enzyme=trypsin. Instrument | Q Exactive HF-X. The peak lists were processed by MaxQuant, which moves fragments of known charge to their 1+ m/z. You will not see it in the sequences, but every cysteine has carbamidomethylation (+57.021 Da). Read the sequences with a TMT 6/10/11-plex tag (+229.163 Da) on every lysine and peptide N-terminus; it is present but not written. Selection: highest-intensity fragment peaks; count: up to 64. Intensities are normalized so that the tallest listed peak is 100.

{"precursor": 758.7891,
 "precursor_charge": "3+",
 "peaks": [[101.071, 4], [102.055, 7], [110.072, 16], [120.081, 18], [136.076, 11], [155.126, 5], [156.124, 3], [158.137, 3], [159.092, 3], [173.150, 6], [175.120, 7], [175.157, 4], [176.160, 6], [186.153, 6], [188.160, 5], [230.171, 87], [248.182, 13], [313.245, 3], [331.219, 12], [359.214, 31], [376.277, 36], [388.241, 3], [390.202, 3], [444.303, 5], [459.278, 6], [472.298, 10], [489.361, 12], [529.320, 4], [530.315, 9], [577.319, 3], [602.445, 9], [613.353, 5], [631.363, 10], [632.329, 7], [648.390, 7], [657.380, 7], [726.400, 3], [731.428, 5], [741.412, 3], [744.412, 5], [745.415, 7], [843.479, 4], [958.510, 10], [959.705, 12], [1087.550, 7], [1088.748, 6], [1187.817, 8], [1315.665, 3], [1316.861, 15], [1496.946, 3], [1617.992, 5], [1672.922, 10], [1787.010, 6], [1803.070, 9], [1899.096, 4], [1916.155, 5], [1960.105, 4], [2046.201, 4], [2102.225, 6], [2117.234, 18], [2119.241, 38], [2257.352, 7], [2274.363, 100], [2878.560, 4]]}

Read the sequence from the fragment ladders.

In neutral form, the 3+ precursor at m/z 758.7891 has a mass of 2273.345 Da.

Series: y; read from: C-terminus; start: water plus a proton (19.018):
y1 376.277: +357.259 = K(+229.16)
y2 489.361: +113.084 = L/I
y3 602.445: +113.084 = L/I
y4 959.705: +357.260 = K(+229.16)
y5 1088.748: +129.043 = E
y6 1187.817: +99.069 = V
y7 1316.861: +129.044 = E
y(n) 1617.992: +301.131 = a gap, left open
y(n) 1803.070: +185.078 = maybe A + N, or G + Q; order not shown
y(n) 1916.155: +113.085 = L/I
MH+ minus the last y ion: 358.20 = E with the terminal +229.16

b series (read from the N-terminus; start 1.007, a proton):
b1 359.214: +358.207 = E with the terminal +229.16
b2 472.298: +113.084 = L/I
b3 529.320: +57.022 = G
b4 657.380: +128.060 = Q
b5 744.412: +87.032 = S
b6 843.479: +99.067 = V
b7 958.510: +115.031 = D
b8 1087.550: +129.040 = E
b10 1315.665: +228.115 = maybe D + L/I, or E + V; order not shown
b11 1672.922: +357.257 = K(+229.16)
b13 1899.096: +226.174 = maybe L/I + L/I
From the final b ion to the whole peptide (MH+ minus water): 357.25 = K(+229.16)

Match = EIGQSVDEVEKLIK, mass (calc.) = 2273.345 Da. The mass differences alone cannot distinguish L from I.

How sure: confident, 99%
Peaks accounted for: 101.071 is immonium Q; 102.055 is immonium E; 230.171 is whole tag; 331.219 is a1; 359.214 is b1; 376.277 is y1; 444.303 is a2; 472.298 is b2; 489.361 is y2; 529.320 is b3; 602.445 is y3; 657.380 is b4; 726.400 is b5-H2O; 744.412 is b5; 843.479 is b6; 958.510 is b7; 959.705 is y4; 1087.550 is b8; 1088.748 is y5; 1187.817 is y6; 1315.665 is b10; 1316.861 is y7; 1617.992 is y10; 1672.922 is b11; 1803.070 is y12; 1899.096 is b13; 1916.155 is y13; 2274.363 is p